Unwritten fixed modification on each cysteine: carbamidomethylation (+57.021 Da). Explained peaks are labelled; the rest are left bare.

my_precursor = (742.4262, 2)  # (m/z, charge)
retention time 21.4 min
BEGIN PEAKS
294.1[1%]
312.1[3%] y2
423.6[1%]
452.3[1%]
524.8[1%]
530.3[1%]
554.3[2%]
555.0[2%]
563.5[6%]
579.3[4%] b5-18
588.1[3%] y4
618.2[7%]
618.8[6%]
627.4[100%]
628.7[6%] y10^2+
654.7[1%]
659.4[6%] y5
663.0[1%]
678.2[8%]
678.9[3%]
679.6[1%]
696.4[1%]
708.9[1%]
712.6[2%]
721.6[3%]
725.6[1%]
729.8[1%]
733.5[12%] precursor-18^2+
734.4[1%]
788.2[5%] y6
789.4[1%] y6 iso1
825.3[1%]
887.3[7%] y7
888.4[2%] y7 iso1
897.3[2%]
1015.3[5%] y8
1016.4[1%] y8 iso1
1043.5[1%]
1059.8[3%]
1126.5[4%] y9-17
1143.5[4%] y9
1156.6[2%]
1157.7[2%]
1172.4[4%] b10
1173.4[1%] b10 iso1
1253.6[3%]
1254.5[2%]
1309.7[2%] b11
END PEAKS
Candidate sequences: {"KVIQKVEAFEHR": "99%"}
Chemical formula: C67H110N20O18
Calculated mass: 1482.8307 Da
Mass error: +4.8 ppm
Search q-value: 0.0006
Source protein: Exosome RNA helicase MTR4 (MTREX, P42285)
Location: 792-803
Taxon: Homo sapiens
Observed mass: 1482.838 Da
Residues the ladder does not order: K1-V2, F9-E10

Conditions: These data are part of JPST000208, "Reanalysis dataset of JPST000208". The biological material was derived from Homo sapiens. The sample: material: cultured cells; health: colorectal cancer; mixed cell lines: SW480 (non-metastatic) and SW620 (metastatic). Protein digestion was performed with trypsin. Measured on LTQ Orbitrap Velos. Fragment tolerance: 0.5 m/z.